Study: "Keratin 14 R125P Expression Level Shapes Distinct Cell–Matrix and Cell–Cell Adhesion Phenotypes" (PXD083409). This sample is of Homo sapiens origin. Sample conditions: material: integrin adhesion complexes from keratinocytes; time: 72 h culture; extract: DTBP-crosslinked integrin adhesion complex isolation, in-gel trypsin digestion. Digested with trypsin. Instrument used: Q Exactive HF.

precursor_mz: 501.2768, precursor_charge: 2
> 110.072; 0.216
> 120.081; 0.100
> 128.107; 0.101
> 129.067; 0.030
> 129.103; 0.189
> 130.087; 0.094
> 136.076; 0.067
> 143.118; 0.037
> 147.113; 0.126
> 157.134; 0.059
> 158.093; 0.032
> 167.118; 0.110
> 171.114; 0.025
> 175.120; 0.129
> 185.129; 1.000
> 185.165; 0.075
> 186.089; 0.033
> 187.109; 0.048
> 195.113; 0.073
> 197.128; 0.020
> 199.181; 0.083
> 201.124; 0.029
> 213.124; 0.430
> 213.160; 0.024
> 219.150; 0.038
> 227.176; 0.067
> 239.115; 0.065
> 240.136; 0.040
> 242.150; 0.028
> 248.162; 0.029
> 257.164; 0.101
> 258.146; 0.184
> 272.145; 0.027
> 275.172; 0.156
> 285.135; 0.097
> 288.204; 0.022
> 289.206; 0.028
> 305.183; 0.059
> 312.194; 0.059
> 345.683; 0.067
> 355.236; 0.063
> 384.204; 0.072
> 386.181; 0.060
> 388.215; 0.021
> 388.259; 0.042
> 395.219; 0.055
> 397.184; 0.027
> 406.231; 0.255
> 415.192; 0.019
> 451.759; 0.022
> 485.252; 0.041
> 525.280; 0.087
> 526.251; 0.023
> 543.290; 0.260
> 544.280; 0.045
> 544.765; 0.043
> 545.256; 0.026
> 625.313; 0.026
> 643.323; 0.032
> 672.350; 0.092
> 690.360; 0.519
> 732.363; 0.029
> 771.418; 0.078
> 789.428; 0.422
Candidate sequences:
#1 [+42.0106]-GLVFHTGTK (prob. 85%)
PTMs: acetylation on the N-terminus
Formula: C46H72N12O13
Calculated monoisotopic mass: 1000.5342 Da
Mass error: +4.9 ppm
Explained intensity: 72%
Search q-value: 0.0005
Organism: Homo sapiens
Ion assignments: 147.113 (y1+); 248.162 (y2+); 305.183 (y3+); 406.231 (y4+); 543.290 (y5+); 690.360 (y6+); 345.683 (y6++); 789.428 (y7+); 395.219 (y7++); 451.759 (y8++); 213.124 (b2+); 312.194 (b3+); 129.103 (y1-H2O+); 130.087 (y1-NH3+); 525.280 (y5-H2O+); 672.350 (y6-H2O+); 771.418 (y7-H2O+); 195.113 (b2-H2O+); 185.129 (a2+); 185.165 (int(LV-CO)); 213.160 (int(LV)); 239.115 (int(HT)); 285.135 (int(FH)); 384.204 (int(VFH)); 386.181 (int(FHT)); 397.184 (int(HTGT)); 485.252 (int(VFHT)); 110.072 (imm(H)); 120.081 (imm(F))